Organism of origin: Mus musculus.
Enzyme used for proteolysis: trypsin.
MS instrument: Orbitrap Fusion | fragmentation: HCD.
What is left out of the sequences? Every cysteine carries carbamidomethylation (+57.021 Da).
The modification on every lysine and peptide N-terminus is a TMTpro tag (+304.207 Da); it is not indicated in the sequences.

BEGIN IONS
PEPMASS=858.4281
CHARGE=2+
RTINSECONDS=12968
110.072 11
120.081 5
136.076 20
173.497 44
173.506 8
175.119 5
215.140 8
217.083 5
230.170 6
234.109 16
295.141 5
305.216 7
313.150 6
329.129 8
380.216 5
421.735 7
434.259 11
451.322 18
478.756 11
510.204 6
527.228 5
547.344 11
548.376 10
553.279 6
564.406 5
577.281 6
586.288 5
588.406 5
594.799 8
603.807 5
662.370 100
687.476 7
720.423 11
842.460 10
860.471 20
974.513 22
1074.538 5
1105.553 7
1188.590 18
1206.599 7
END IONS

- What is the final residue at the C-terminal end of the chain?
  Asparagine (N)

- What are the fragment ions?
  [(662.370, "b3"), (974.513, "b6"), (136.076, "imm(Y)"), (860.471, "b5"), (1188.590, "b8-H2O"), (234.109, "y2"), (547.344, "b2"), (434.259, "b1"), (842.460, "b5-H2O"), (215.140, "int. IT"), (1105.553, "b7"), (305.216, "whole tag"), (1206.599, "b8"), (510.204, "int. NMTY"), (313.150, "int. PTN"), (217.083, "y2-NH3"), (295.141, "int. PTN-H2O")]

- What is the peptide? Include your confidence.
    ELDPTNMTYITN (99%)

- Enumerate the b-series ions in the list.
  b1, b2, b3, b5, b6, b7 and b8.